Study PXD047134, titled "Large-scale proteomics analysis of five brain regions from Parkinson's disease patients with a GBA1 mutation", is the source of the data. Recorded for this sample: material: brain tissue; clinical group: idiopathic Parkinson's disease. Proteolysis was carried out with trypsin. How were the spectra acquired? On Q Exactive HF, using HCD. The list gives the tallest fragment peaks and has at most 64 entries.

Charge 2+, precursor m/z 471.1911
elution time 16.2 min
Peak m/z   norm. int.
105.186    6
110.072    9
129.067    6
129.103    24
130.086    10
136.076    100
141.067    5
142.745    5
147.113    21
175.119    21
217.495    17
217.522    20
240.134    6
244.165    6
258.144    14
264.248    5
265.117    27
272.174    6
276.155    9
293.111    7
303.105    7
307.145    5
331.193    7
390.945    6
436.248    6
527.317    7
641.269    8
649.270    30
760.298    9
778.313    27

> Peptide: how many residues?
Residue count: 7.

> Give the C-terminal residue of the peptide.
K, that is, lysine.

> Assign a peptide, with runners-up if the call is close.
YEDEEEK (confident)

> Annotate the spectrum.
136.076: imm(Y) | 649.270: y5 | 778.313: y6 | 265.117: a2 | 129.103: y1-H2O | 147.113: y1 | 258.144: y2-H2O | 130.086: y1-NH3 | 760.298: y6-H2O | 276.155: y2 | 293.111: b2

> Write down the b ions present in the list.
b2.